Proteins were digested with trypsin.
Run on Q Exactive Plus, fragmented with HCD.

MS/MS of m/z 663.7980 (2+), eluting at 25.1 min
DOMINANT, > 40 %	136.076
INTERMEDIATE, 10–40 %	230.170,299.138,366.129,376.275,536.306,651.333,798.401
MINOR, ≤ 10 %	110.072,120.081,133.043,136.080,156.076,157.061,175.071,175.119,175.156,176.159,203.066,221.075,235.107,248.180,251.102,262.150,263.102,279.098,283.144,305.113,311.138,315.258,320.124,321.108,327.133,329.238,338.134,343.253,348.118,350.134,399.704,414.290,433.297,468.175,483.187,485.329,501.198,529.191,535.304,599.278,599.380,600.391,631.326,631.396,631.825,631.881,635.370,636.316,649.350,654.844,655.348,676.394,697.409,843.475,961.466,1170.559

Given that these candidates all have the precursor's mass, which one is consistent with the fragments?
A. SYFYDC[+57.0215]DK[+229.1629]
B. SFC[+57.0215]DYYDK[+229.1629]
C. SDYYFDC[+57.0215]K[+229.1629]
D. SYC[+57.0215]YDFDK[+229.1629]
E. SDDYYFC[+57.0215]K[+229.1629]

C, sequence SDYYFDC[+57.0215]K[+229.1629]. A count of matched b and y ions gives 3 for A, 2 for B, 9 for C, 2 for D and 3 for E.

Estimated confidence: high
Annotation: 376.275 y1, 536.306 y2, 651.333 y3, 798.401 y4, 399.704 y4^2+, 961.466 y5, 203.066 b2, 366.129 b3, 529.191 b4, 348.118 b3-H2O, 175.071 a2, 338.134 a3, 501.198 a4, 235.107 internal FD-CO, 251.102 internal DY-CO, 263.102 internal FD, 279.098 internal DY, 283.144 internal YF-CO, 299.138 internal YY-CO, 311.138 internal YF, 327.133 internal YY, 120.081 F immonium, 133.043 C(cam) immonium, 136.076 Y immonium, 230.170 whole tag